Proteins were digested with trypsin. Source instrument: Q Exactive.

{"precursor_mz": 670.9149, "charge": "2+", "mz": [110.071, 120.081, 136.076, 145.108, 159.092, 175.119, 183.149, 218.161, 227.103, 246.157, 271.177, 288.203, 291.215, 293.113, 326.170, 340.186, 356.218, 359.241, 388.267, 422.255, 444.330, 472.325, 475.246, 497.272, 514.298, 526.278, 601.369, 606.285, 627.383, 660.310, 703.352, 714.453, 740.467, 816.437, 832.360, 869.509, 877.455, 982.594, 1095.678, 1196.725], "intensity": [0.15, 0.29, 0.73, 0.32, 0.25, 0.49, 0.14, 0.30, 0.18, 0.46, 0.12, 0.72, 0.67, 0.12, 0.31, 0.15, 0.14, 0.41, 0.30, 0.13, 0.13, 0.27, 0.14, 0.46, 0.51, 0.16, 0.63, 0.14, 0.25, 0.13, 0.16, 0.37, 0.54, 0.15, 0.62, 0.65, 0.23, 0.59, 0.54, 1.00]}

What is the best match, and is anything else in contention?
- [iTRAQ4plex]-TLLELIPELR	secure

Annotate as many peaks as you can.
288.20 -> y2, 869.51 -> y7, 601.37 -> b4, 982.59 -> y8, 740.47 -> y6, 1095.68 -> y9, 514.30 -> y4, 175.12 -> y1, 246.16 -> b1, 497.27 -> y4-NH3, 359.24 -> b2, 714.45 -> b5, 145.11 -> intact tag, 218.16 -> a1, 472.33 -> b3, 627.38 -> y5, 227.10 -> int PE, 340.19 -> int IPE, 356.22 -> int LLE, 444.33 -> a3, 271.18 -> y2-NH3

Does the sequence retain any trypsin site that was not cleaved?
Zero missed sites.

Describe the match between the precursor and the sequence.
theoretical_mz=670.9171; error=-3.3 ppm.

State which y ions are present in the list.
y1, y2, y4, y5, y6, y7, y8 and y9.